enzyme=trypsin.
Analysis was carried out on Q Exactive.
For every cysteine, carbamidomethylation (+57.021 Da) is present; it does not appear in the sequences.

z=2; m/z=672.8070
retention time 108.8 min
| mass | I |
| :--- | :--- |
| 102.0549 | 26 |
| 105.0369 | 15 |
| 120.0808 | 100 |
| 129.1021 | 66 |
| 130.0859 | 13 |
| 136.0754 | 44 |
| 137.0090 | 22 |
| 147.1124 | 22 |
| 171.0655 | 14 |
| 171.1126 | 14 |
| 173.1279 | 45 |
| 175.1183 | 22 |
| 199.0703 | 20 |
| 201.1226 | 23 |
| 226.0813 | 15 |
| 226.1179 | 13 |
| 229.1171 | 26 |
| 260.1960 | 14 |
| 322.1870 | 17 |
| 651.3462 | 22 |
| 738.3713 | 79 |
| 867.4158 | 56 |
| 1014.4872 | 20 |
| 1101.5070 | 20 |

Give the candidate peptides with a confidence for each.
ENSFESSLEFR
How sure: almost certain, 99%

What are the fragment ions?
* 120.0808 = Imm-F
* 738.3713 = y6
* 867.4158 = y7
* 173.1279 = int SL-CO
* 102.0549 = a1
* 201.1226 = int SL
* 651.3462 = y5
* 175.1183 = y1
* 1101.5070 = y9
* 1014.4872 = y8
* 322.1870 = y2
* 226.0813 = b2-H2O

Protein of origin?
Spt5 C-terminal domain-containing protein (EGK_12403, G7NP51, Macaca mulatta), residues 1324 to 1334; it is shared, with other genes numbering 1.

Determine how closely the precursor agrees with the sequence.
Theoretical m/z 672.8070; mass error +0.1 ppm.

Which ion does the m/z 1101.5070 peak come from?
The peak at m/z 1101.5070 belongs to y9, i.e. the last 9 residues (SFESSLEFR), charge 1+.